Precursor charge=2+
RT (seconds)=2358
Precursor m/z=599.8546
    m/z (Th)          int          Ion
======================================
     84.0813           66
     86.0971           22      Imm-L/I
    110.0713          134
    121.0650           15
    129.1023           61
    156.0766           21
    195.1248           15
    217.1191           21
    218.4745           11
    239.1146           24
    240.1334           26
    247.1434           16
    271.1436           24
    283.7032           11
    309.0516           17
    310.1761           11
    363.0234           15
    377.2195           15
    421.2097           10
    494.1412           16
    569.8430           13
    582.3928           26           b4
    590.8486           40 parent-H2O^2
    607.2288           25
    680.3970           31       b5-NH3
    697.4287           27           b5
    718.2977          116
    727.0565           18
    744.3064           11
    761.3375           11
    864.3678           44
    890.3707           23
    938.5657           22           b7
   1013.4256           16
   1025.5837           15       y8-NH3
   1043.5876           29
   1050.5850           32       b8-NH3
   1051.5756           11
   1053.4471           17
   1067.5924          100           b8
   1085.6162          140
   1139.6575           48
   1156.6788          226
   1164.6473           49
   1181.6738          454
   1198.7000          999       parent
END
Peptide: RIRRDLQEL - very likely, 90%
PTMs: none
Theoretical neutral mass: 1197.6942 Da
Precursor error: +0.4 ppm
Intensity explained: 42%
Bond coverage: 4 of 8
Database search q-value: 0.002
Source protein: Vacuolar protein sorting-associated protein 18 homolog (VPS18, Q9P253)
Measured neutral mass: 1197.695 Da

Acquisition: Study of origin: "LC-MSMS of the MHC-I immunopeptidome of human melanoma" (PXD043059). The sample is from Homo sapiens. Recorded for this sample: extract: MHC class I immunoprecipitated peptides. The samples were not digested with a protease. Source instrument: orbitrap.